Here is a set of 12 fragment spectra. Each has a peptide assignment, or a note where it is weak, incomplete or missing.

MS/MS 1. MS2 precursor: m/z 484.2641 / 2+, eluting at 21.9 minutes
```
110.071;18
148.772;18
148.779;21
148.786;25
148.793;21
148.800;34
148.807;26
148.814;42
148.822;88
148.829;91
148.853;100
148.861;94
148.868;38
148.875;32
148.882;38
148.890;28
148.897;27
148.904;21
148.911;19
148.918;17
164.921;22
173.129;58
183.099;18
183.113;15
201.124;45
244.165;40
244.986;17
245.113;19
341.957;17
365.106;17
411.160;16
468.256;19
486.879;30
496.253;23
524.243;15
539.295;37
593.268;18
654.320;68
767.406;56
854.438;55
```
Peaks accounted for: 244.165 -> y2, 468.256 -> y4, 539.295 -> y5, 654.320 -> y6, 767.406 -> y7, 854.438 -> y8, 201.124 -> b2, 183.113 -> b2-18, 173.129 -> a2, 411.160 -> int DASH, 110.071 -> immonium H
ID: LSLDASHPK
How sure: 99%
Calculated mass: 966.5134 Da; Precursor error: +0.2 ppm; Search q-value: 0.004; Observed mass: 966.514 Da

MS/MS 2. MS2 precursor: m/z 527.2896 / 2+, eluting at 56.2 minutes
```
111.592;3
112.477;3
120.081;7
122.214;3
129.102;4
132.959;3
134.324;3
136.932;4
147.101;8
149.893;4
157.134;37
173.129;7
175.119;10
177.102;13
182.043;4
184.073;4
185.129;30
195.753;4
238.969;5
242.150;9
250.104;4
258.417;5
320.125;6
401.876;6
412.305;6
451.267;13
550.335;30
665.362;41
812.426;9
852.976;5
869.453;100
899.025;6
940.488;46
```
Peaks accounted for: 175.119 -> y1, 451.267 -> y3, 550.335 -> y4, 665.362 -> y5, 812.426 -> y6, 869.453 -> y7, 940.488 -> y8, 185.129 -> b2, 242.150 -> b3, 157.134 -> a2, 320.125 -> int GFD, 120.081 -> immonium F
ID: LAGFDVYLR
How sure: 99%
Calculated mass: 1052.5655 Da; Precursor error: -0.8 ppm; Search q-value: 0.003; Observed mass: 1052.565 Da

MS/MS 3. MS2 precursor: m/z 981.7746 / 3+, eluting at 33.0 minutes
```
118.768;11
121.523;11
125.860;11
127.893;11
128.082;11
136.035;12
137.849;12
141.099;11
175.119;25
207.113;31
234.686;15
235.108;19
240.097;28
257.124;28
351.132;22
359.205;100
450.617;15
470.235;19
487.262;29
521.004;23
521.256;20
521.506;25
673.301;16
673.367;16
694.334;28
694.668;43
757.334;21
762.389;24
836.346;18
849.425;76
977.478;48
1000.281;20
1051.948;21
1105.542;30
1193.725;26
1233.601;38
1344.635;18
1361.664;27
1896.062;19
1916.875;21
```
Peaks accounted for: 175.119 -> y1, 359.205 -> y3, 487.262 -> y4, 762.389 -> y6, 849.425 -> y7, 977.478 -> y8, 1105.542 -> y9, 1233.601 -> y10, 1361.664 -> y11, 235.108 -> b2, 470.235 -> y4-17, 1344.635 -> y11-17, 207.113 -> a2, 257.124 -> int QQ
ID: SFSQGNM(+15.99)LSQGNDAQQQQQSFQQPSR at M+1
How sure: 65%
Also possible: SFSQGN(+0.98)M(+15.99)LSQGNDAQQQQQSFQQPSR, probability 10%; SFSQGNM(+15.99)LSQGN(+0.98)DAQQQQQSFQQPSR, probability 10%; something else, probability 15%
The 1 Da shift has two readings: isotope or deamidation.
Species: Verticillium dahliae; Observed mass: 2942.302 Da (M+1 peak)

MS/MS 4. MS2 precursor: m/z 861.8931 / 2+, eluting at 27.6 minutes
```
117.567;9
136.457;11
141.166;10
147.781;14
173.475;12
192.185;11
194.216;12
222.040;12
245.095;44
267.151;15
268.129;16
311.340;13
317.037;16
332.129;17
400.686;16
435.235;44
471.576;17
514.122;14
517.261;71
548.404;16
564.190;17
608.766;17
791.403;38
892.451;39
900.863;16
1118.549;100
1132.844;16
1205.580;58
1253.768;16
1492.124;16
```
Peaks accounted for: 435.235 -> y3, 791.403 -> y7, 892.451 -> y8, 1118.549 -> y10, 1205.580 -> y11, 332.129 -> int SPM(+15.99)
ID: ANSPM(+15.99)SPETPTSAPYR at M+1
How sure: 75%
Also possible: AN(+0.98)SPM(+15.99)SPETPTSAPYR, probability 15%
The 1 Da shift has two readings: isotope or deamidation.
Observed mass: 1721.772 Da (M+1 peak)

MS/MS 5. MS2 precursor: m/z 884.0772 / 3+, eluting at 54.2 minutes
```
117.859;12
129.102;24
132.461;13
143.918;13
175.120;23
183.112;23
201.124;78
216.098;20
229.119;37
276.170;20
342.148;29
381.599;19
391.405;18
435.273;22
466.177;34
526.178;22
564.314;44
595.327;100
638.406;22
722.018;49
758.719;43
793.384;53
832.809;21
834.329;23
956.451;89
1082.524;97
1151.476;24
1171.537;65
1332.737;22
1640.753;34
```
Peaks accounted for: 175.120 -> y1, 435.273 -> y3, 564.314 -> y4, 793.384 -> y6, 956.451 -> y7, 1171.537 -> y9, 1640.753 -> y14, 229.119 -> b2, 342.148 -> b3-18, 201.124 -> a2, 216.098 -> int SQ, 276.170 -> int FK
ID: EVMASEFKSPASDVSQYNDEFLR at M+1
How sure: 90%
Calculated mass: 2648.2064 Da; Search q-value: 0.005; Observed mass: 2649.210 Da (M+1 peak)

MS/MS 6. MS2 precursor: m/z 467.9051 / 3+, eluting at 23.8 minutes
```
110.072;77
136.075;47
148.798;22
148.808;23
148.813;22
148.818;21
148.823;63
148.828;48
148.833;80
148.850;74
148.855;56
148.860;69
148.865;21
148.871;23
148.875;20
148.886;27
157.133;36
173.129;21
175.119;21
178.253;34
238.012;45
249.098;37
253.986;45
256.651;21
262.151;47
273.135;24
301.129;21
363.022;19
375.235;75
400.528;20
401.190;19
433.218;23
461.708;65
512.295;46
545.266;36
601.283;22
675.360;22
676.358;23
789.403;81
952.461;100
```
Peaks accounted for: 175.119 -> y1, 262.151 -> y2, 375.235 -> y3, 512.295 -> y4, 256.651 -> y4^2, 675.360 -> y5, 789.403 -> y6, 952.461 -> y7, 545.266 -> y8^2, 433.218 -> b4-17, 157.133 -> a2, 110.072 -> immonium H, 136.075 -> immonium Y
ID: LAQHYNYHLSR
How sure: 99%
Calculated mass: 1400.6949 Da; Precursor error: -1.0 ppm; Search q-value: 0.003; Observed mass: 1400.693 Da

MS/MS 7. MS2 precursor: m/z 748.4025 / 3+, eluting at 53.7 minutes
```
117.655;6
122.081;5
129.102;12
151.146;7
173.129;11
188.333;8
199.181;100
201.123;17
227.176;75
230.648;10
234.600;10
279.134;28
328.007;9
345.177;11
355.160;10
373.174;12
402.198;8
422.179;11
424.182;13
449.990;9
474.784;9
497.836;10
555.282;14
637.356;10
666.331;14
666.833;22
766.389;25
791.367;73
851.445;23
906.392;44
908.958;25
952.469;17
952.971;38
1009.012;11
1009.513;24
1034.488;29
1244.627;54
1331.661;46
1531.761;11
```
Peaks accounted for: 791.367 -> y8, 906.392 -> y9, 1034.488 -> y10, 1244.627 -> y12, 1331.661 -> y13, 666.331 -> y13^2, 1531.761 -> y15, 766.389 -> y15^2, 851.445 -> y17^2, 908.958 -> y18^2, 952.469 -> y19^2, 1009.012 -> y20^2, 227.176 -> b2, 199.181 -> a2, 173.129 -> int LS-28, 201.123 -> int LS, 373.174 -> int LSN(+0.98)G, 666.833 -> y13^2+i, 952.971 -> y19^2+i, 1009.513 -> y20^2+i
ID: LLLSN(+0.98)GLSISPIKN(+0.98)GQESSGAR
How sure: 90%
Calculated mass: 2242.1805 Da; Precursor error: +2.3 ppm; Species: Verticillium dahliae; Observed mass: 2242.186 Da

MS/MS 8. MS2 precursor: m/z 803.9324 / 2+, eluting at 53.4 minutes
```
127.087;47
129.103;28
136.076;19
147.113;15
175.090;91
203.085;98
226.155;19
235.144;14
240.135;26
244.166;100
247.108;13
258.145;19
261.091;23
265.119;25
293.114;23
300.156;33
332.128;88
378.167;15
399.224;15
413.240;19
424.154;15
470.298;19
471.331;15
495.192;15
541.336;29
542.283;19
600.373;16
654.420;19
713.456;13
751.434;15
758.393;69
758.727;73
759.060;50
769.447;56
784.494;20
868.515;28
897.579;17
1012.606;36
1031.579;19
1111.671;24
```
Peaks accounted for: 147.113 -> y1, 244.166 -> y2, 471.331 -> y4, 600.373 -> y5, 713.456 -> y6, 784.494 -> y7, 897.579 -> y8, 1012.606 -> y9, 1111.671 -> y10, 203.085 -> b2, 332.128 -> b3, 495.192 -> b4, 129.103 -> y1-18, 226.155 -> y2-18, 175.090 -> a2, 240.135 -> int EK-18, 258.145 -> int EK, 261.091 -> int ME, 265.119 -> int EY-28, 293.114 -> int EY, 300.156 -> int DLA, 378.167 -> int YVD, 399.224 -> int VDLA, 413.240 -> int DLAI, 424.154 -> int MEY, 470.298 -> int IEKV, 136.076 -> immonium Y
ID: AMEYVDLAIEKVPK at M+1
How sure: 99%
Calculated mass: 1604.8484 Da; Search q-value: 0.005; Observed mass: 1605.850 Da (M+1 peak)

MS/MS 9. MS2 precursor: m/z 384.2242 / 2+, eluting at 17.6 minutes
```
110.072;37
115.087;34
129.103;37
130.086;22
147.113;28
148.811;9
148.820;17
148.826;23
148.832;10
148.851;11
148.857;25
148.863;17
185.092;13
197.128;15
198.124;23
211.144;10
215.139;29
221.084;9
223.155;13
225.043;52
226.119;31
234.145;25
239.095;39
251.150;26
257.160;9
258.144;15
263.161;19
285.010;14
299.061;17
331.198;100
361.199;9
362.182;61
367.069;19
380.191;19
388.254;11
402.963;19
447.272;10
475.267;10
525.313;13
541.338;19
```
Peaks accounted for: 147.113 -> y1, 234.145 -> y2, 331.198 -> y3, 541.338 -> y5, 226.119 -> b2, 129.103 -> y1-18, 130.086 -> y1-17, 198.124 -> a2
ID: PQPLPSK at M+1
How sure: 90%
Calculated mass: 765.4385 Da; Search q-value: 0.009; Observed mass: 766.434 Da (M+1 peak)

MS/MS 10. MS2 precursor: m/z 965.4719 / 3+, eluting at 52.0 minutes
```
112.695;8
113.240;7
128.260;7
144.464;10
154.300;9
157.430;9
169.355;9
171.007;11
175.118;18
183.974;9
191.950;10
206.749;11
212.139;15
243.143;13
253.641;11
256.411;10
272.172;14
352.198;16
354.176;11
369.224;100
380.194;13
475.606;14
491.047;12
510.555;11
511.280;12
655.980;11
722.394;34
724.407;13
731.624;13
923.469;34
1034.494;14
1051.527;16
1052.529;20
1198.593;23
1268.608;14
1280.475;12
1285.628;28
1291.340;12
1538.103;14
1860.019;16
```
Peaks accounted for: 175.118 -> y1, 272.172 -> y2, 369.224 -> y3, 722.394 -> y6, 923.469 -> y8, 1051.527 -> y9, 1198.593 -> y10, 1285.628 -> y11, 352.198 -> y3-17, 1034.494 -> y9-17, 1268.608 -> y11-17, 354.176 -> int PQQ, 380.194 -> int QGPP, 1052.529 -> y9+i
ID: FNSPTNSQGPPQLGALSFQNSPQQPPR
How sure: 90%
Calculated mass: 2893.4107 Da; Precursor error: -5.8 ppm; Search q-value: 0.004; Species: Verticillium dahliae; Observed mass: 2893.394 Da

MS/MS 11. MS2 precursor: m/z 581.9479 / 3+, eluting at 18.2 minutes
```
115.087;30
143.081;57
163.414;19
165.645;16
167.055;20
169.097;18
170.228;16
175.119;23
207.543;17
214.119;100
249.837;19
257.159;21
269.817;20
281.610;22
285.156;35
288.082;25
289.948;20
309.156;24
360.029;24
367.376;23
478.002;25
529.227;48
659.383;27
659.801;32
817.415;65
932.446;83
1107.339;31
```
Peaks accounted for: 817.415 -> y8, 932.446 -> y9, 143.081 -> b2, 214.119 -> b3, 285.156 -> b4, 115.087 -> a2, 257.159 -> a4
ID: AAAAAANGDVN(+0.98)GADAAERK
How sure: 70%
Also possible: something else, probability 30%
Observed mass: 1742.822 Da

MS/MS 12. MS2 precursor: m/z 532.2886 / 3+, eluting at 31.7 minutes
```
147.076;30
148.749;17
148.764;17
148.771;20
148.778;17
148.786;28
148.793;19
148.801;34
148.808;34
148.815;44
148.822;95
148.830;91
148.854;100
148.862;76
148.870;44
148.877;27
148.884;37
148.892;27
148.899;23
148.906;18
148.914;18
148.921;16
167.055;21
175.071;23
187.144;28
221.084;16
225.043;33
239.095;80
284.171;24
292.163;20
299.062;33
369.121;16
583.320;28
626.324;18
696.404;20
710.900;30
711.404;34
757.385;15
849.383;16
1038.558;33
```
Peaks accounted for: 284.171 -> y2, 626.324 -> y5, 710.900 -> y12^2, 175.071 -> b2, 757.385 -> b7, 147.076 -> a2, 711.404 -> y12^2+i
ID: SSPIRTDIVQDVHK
How sure: 60%
Also possible: something else, probability 40%
Observed mass: 1593.844 Da

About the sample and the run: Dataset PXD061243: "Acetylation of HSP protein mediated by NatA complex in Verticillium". Source organism: Verticillium dahliae. Peptides were generated by digestion with trypsin. These are HCD spectra acquired on Q Exactive.